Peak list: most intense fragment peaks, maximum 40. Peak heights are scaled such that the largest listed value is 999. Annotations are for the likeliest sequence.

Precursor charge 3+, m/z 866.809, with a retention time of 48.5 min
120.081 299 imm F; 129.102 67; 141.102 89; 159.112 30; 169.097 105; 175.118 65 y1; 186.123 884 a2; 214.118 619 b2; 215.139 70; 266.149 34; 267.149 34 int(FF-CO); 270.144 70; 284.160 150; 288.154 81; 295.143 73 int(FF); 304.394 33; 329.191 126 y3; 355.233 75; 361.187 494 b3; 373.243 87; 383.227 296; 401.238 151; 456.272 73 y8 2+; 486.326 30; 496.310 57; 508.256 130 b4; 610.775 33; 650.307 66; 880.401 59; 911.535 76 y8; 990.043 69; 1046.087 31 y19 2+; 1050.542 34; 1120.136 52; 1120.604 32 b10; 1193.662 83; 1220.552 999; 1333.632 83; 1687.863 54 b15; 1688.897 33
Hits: {"NVFFIGATNRPELLDEALLRPGR": "90%"}
Bonds covered: 7 of 22

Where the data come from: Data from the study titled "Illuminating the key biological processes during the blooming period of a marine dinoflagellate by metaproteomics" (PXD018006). The sample material stems from Prorocentrum donghaiense. The sample: material: cells (field phytoplankton); setting: coastal sea, dinoflagellate bloom area; extract: tryptic peptides, high-pH reversed-phase fraction. Digestion was done with trypsin. The fragmentation method was HCD, and the measurements were made on Q Exactive HF.